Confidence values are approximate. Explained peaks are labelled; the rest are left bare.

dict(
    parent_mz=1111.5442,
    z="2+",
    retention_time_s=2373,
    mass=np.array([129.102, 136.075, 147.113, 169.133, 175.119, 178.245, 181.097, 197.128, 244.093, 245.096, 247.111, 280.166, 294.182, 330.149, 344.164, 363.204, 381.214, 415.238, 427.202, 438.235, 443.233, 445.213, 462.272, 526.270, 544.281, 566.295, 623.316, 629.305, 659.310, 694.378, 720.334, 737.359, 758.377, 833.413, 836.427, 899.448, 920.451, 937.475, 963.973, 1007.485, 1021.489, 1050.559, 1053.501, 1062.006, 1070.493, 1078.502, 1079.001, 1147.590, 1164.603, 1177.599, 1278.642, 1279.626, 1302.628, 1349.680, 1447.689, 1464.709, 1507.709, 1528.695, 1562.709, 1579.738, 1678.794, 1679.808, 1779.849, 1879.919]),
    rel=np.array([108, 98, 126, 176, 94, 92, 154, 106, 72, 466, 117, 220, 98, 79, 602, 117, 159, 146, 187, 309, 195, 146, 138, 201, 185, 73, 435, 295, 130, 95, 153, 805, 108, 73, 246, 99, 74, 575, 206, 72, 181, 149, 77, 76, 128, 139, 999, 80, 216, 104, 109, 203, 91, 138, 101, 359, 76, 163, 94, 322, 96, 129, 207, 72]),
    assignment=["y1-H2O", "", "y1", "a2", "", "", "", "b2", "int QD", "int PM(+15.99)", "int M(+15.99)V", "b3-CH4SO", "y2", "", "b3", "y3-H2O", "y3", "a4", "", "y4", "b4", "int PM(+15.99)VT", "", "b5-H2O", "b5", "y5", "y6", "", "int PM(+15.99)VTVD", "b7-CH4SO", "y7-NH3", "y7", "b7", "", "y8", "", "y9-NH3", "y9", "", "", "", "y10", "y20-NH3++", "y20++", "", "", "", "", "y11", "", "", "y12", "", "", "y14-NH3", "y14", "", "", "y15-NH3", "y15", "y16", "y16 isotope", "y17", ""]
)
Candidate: VPM(+15.99)VTVDGQDNITVNGQGSFK
Confidence: near certain
Chemical formula: C94H152N26O34S; Calculated mass: 2221.0685 Da; Matched intensity: 68%; Neutral mass: 2221.074 Da

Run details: The sample was prepared from Prevotella intermedia ATCC 25611 = DSM 20706. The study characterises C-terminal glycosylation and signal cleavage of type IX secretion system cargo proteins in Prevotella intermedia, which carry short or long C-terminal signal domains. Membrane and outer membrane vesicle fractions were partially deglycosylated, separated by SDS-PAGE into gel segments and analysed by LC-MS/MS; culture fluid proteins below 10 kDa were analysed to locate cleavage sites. Anaerobic culture 24 h; membrane, vesicle and culture fluid fractions; partial TFMS deglycosylation; SDS-PAGE into 12 gel segments, in-gel trypsin digestion; nanoLC-MS/MS on Orbitrap Fusion Lumos with FAIMS (-25/-45 V), HCD and targeted CID. Recorded for this sample: strain: ATCC 25611; medium: brain-heart infusion and tryptic soy broth with hemin, vitamin K and cysteine; time: 24 h growth. Protease: trypsin. Spectrometer: Orbitrap Fusion Lumos.